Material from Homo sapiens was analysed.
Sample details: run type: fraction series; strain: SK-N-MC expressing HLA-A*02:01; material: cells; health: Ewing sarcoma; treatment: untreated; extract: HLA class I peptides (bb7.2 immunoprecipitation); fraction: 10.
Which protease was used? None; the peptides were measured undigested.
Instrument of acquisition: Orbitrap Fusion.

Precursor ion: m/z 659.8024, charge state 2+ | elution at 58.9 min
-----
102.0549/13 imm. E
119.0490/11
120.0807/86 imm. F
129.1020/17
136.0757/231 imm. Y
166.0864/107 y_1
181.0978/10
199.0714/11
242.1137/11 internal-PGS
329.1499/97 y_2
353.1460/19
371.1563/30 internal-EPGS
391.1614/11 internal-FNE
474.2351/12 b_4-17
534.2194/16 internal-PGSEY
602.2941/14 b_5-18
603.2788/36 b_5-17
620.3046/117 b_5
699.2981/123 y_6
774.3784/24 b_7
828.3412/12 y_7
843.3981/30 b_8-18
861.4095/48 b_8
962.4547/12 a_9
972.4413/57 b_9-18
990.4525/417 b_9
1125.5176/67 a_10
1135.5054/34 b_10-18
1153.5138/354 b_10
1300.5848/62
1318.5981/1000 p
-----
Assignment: KTFNEPGSEYF [firm]
Modified residues: none
Elemental formula: C61H83N13O20
Monoisotopic mass: 1317.5877 Da
Intensity explained: 96%
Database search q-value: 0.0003
From protein: SWI/SNF-related matrix-associated actin-dependent regulator of chromatin subfamily A member 4 (SMARCA4, P51532)
Location: 1140-1150
Protein's organism: Homo sapiens
Observed mass: 1317.590 Da
Stretches of unproven order: K1-N4, P6-G7